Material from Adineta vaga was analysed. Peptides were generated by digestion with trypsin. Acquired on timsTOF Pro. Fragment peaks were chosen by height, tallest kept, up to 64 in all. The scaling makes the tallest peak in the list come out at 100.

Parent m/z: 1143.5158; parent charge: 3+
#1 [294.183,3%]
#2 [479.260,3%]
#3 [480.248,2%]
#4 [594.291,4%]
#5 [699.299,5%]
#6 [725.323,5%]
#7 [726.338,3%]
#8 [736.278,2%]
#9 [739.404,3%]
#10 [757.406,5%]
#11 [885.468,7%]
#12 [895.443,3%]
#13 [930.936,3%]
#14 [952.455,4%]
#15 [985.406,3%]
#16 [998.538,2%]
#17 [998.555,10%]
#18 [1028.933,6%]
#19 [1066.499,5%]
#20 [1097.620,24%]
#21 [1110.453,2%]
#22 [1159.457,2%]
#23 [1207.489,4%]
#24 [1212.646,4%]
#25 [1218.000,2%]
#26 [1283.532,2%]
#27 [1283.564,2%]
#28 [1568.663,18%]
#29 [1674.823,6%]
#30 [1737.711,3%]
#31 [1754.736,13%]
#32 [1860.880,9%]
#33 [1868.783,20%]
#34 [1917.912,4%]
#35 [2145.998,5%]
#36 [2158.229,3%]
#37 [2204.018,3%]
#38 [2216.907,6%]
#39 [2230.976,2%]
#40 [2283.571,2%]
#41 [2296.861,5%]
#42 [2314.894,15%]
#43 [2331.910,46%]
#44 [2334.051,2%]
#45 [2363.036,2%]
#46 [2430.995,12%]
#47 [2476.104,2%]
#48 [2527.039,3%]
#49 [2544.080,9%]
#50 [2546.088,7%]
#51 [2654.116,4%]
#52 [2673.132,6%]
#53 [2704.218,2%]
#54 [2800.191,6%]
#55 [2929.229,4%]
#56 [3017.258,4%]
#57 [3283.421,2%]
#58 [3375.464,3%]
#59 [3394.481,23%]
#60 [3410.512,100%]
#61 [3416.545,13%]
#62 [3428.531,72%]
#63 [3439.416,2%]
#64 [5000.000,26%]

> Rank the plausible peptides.
#1 LVSLSEQQLVDC(cam)STNWGNNGC(cam)NGGLMDNAFK (99%)

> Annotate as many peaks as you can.
3428.531 is parent, 2331.910 is y21, 1097.620 is b10, 1868.783 is y17, 1568.663 is y15, 2314.894 is y21-17, 1754.736 is y16, 2430.995 is y22, 998.555 is b9, 2544.080 is y23, 1860.880 is b16, 885.468 is b8, 2800.191 is y25, 2216.907 is y20, 1028.933 is y19^2, 1674.823 is b15, 757.406 is b7, 1066.499 is y10, 725.323 is y6, 699.299 is y13^2, 2145.998 is b19, 1212.646 is b11, 1917.912 is b17, 2929.229 is y26, 952.455 is y9, 2654.116 is y24-18, 594.291 is y5, 1207.489 is y22-17^2, 895.443 is y8, 739.404 is b7-18, 479.260 is y4, 294.183 is y2, 985.406 is y18^2, 2527.039 is y23-17, 1737.711 is y16-17, 1283.564 is y12, 2704.218 is b25, 2363.036 is b21

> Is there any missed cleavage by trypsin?
Count: 0.